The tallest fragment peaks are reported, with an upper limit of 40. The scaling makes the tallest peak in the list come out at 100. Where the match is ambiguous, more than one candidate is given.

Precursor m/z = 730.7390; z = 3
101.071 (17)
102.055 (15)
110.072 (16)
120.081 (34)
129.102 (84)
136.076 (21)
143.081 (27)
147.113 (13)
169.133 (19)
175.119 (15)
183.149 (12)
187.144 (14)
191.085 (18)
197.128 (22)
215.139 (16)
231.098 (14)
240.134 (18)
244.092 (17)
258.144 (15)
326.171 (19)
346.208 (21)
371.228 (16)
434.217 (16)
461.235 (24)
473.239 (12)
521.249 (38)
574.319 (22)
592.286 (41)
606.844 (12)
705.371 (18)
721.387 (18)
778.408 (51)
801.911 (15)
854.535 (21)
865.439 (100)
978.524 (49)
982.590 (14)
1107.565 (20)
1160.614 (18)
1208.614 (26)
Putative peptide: KELKELLQTELSGFLDAQK [99%]
Mods: none | Elemental formula: C98H164N24O32 | Calculated mass: 2189.1943 Da | Mass error: +0.4 ppm | Intensity explained: 62% | Bonds covered: 13 of 18 | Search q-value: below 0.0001 | From protein: Protein S100-A1 (S100A1, P23297) | Species: Homo sapiens | Observed mass: 2189.195 Da | Order not fixed by the main ion series: K1-E2, K4-L7, A17-Q18
Marked peaks:
101.071 → imm. Q
102.055 → imm. E
120.081 → imm. F
129.102 → y1-H2O
147.113 → y1
231.098 → internal TE
240.134 → b2-H2O
258.144 → b2
346.208 → y3
371.228 → b3
461.235 → y4
574.319 → y5
606.844 → b10(2+)
721.387 → y6
778.408 → y7
854.535 → b7
865.439 → y8
978.524 → y9
982.590 → b8
1107.565 → y10
1208.614 → y11

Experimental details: Biological source: Homo sapiens. Conditions of this sample: material: right atrium biopsy; clinical group: mitral valve regurgitation; fraction: 5. Peptides were generated by digestion with trypsin. The instrument in this experiment was Q Exactive; ions were fragmented by HCD.